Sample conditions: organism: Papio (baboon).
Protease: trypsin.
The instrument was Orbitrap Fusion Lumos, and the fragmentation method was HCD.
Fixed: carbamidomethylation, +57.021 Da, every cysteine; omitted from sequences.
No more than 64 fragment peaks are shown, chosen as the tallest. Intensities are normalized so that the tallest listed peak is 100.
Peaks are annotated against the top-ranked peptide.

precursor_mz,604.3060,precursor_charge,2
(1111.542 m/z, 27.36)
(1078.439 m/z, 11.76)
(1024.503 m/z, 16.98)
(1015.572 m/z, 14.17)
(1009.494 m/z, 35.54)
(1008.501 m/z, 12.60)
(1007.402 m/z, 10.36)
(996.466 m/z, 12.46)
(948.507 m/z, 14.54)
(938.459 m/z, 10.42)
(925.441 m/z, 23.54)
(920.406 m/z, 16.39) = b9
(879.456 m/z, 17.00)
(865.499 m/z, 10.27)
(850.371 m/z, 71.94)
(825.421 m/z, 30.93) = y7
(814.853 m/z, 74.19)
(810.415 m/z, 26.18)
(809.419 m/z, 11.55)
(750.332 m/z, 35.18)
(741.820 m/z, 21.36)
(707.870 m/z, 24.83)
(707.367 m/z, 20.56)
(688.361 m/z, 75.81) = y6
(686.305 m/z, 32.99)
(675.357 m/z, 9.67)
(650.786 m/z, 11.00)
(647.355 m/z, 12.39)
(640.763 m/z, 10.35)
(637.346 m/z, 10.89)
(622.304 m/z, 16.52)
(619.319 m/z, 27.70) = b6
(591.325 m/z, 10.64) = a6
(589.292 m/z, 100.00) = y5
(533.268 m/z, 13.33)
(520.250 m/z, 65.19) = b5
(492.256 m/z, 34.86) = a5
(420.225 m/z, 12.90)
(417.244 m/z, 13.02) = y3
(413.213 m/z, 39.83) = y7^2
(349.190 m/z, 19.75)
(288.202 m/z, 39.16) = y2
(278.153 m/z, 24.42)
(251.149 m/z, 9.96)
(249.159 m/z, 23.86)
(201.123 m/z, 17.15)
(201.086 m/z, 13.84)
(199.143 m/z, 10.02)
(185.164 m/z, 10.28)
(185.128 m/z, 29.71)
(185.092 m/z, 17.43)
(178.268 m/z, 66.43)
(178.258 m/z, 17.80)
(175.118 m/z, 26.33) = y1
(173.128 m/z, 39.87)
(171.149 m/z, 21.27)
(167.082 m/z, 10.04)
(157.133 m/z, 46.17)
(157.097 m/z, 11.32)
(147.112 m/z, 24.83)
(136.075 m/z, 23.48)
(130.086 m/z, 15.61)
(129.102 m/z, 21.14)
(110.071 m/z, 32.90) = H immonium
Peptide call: (-17.03)-QGTLHVGDEIR (99%)
PTMs: cyclisation to pyroglutamate on the N-terminus
Elemental formula: C51H82N16O18
Share of listed intensity explained: 32%
Backbone bonds with an ion: 6 of 10
Protein: Peripheral plasma membrane protein CASK (CASK, A0A2I3LFE5)
Location: 534-544
Observed mass: 1206.597 Da
Residues the ladder does not order: Q1-L4, G7-D8